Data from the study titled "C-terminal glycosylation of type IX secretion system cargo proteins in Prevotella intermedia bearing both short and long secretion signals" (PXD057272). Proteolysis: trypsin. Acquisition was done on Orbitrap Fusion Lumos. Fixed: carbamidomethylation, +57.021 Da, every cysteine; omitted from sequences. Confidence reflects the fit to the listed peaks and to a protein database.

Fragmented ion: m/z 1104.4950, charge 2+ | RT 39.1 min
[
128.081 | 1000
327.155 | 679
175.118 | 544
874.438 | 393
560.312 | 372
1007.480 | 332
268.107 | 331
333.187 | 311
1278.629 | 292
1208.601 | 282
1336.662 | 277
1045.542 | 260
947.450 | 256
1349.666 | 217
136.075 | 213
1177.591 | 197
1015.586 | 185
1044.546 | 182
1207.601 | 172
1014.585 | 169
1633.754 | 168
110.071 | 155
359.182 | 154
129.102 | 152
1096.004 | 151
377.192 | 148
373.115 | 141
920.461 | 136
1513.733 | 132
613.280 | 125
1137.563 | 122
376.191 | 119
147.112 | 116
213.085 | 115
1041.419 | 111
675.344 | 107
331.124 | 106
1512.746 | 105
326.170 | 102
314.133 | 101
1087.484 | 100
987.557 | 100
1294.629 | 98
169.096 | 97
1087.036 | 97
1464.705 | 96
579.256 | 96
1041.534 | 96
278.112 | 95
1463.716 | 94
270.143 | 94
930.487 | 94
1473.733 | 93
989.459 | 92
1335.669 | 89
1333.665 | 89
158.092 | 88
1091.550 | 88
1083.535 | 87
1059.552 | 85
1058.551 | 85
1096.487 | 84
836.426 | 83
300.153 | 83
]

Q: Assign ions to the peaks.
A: 110.071 imm. H, 136.075 imm. Y, 158.092 y1-NH3, 175.118 y1, 213.085 b2-H2O, 333.187 y3, 373.115 b3-H2O, 579.256 y5, 874.438 y8, 989.459 y17^2+, 1044.546 y10, 1096.004 precursor-NH3^2+, 1207.601 y11, 1336.662 y12, 1473.733 y13, 1633.754 y14

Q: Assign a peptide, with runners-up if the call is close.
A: ETCALCHQ(deam)YGIPVVMDSAR (0.95)